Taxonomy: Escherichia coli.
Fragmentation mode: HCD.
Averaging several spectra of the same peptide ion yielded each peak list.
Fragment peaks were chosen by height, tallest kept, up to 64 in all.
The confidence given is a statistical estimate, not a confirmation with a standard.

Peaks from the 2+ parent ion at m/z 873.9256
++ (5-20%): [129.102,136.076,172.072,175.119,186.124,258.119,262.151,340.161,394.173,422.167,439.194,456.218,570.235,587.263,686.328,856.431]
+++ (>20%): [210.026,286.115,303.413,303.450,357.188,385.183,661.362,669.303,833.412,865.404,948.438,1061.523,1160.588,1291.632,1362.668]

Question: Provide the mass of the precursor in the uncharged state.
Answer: Take the m/z, subtract 1.00728, multiply what remains by 2, and you get 1745.837 Da.

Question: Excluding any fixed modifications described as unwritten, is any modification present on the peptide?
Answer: Yes, the peptide carries deamidation on N9.

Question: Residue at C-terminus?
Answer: The residue is arginine (R).

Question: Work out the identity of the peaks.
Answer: 175.119 -> y1; 262.151 -> y2; 661.362 -> y6; 833.412 -> y8; 948.438 -> y9; 1061.523 -> y10; 1160.588 -> y11; 1291.632 -> y12; 1362.668 -> y13; 172.072 -> b2; 286.115 -> b3; 385.183 -> b4; 456.218 -> b5; 587.263 -> b6; 686.328 -> b7; 439.194 -> b5-NH3; 570.235 -> b6-NH3; 669.303 -> b7-NH3; 258.119 -> a3; 357.188 -> a4

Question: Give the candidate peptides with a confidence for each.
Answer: GNNVAMVIN[Deamidated]GDQGTISR, almost certain, 99%

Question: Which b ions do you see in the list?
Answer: b2, b3, b4, b5, b6 and b7.

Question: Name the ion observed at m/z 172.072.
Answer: m/z 172.072 represents b2, namely the first 2 residues (GN), charge 1+.

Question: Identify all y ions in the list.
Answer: y1, y2, y6, y8, y9, y10, y11, y12 and y13.